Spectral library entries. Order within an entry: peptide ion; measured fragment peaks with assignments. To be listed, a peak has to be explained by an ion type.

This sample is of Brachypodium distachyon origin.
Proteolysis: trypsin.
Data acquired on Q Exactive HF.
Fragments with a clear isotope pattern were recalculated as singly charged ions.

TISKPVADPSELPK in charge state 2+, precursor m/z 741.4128
1) 129.102/1.00 y_1-H2O
2) 130.087/0.08 y_1-NH3
3) 147.113/0.18 y_1
4) 187.144/0.40 a_2
5) 197.129/0.05 b_2-H2O
6) 215.139/0.17 b_2
7) 226.155/0.08 y_2-H2O
8) 244.166/0.49 y_2
9) 302.171/0.07 b_3
10) 314.136/0.05 internal-PSE
11) 357.250/0.07 y_3
12) 383.194/0.15 internal-PVAD
13) 427.218/0.06 internal-PSEL
14) 526.784/0.06 y_10++
15) 670.377/0.58 y_6
16) 812.451/0.10 b_8
17) 856.440/0.06 y_8
18) 1052.561/0.88 y_10
19) 1238.655/0.05 b_12
Conf.: 99%